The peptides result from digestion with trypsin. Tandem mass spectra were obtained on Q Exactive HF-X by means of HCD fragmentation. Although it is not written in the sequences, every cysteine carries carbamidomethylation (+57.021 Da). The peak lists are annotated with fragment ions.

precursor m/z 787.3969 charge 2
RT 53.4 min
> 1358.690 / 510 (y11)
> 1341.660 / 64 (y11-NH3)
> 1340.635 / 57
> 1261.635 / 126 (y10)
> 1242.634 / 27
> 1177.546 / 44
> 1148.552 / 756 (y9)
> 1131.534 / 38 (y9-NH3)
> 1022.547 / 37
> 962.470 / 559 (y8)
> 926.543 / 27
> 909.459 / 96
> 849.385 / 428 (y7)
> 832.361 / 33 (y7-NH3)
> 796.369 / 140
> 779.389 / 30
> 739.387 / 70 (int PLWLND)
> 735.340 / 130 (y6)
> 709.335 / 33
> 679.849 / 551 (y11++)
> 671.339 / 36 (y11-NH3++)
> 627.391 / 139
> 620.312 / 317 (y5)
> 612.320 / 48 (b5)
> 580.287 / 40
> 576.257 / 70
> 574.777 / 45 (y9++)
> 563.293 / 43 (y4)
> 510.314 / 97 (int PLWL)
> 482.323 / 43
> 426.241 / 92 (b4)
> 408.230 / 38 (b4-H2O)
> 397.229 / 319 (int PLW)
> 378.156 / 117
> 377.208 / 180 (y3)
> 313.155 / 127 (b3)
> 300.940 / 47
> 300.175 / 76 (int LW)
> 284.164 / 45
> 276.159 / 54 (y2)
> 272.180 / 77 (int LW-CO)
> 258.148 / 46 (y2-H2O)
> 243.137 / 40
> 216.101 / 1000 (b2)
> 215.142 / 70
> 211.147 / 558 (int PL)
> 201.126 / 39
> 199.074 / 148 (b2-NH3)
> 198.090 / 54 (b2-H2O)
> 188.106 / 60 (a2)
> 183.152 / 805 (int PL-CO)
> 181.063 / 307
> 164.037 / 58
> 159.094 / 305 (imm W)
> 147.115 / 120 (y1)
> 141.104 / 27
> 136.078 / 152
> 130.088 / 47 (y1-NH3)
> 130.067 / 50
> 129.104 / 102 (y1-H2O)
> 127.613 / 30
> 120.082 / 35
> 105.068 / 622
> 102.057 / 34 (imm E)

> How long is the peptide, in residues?
The peptide has 13 residues.

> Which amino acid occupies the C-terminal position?
K, lysine.

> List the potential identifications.
  SQPLWLNDGWTEK | 0.99

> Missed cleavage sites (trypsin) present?
Count: 0.

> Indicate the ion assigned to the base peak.
Identity of m/z 216.101: b2 - the first 2 residues (SQ), charge 1+.